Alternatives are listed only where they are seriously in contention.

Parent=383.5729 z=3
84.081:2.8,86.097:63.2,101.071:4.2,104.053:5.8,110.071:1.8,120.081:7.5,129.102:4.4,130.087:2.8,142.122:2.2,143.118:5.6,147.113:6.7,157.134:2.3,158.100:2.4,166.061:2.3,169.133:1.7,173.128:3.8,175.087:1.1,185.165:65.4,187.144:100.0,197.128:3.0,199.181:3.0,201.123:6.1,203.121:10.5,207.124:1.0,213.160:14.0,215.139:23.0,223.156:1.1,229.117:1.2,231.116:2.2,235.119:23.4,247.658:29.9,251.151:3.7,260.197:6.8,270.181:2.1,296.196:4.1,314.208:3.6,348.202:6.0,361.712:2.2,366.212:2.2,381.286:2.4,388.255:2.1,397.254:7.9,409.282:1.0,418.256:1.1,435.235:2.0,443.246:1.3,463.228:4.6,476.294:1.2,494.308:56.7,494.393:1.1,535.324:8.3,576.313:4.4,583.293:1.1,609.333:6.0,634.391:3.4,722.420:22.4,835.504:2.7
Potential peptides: {"LVTILDPHIK": "99%"}
PTMs: none | Elemental formula: C54H93N13O14 | Theoretical neutral mass: 1147.6965 Da | Intensity explained: 85% | Backbone bonds with an ion: 8 of 9 | From protein: Glucosidase II subunit alpha (PSYICH_LOCUS11593, A0A9P0GJ09) | Measured neutral mass: 1147.697 Da | Order not fixed by the main ion series: L1-V2
Explained peaks:
K-NH3 immonium	84.081
L/I immonium	86.097
H immonium	110.071
y(1)-H2O	129.102
y(1)-NH3	130.087
y(1)	147.113
VT-CO internal	173.128
a(2)	185.165
TI-CO internal	187.144
TI-H2O internal	197.128
VT internal	201.123
PH-CO internal	207.124
b(2)	213.160
TI internal	215.139
HI-CO internal	223.156
LD internal	229.117
PH internal	235.119
y(4) 2+	247.658
HI internal	251.151
y(2)	260.197
b(3)-H2O	296.196
b(3)	314.208
PHI internal	348.202
y(6) 2+	361.712
y(3)	397.254
b(4)-H2O	409.282
y(7) 2+	418.256
LDPH internal	463.228
y(4)	494.308
y(5)	609.333
y(6)	722.420
y(7)	835.504

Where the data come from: Sample: Psylliodes chrysocephalus. Experimental condition: material: whole body, adult females (pool of 4). Protease for the digest: trypsin. Mass spectrometer Q Exactive, fragmentation HCD.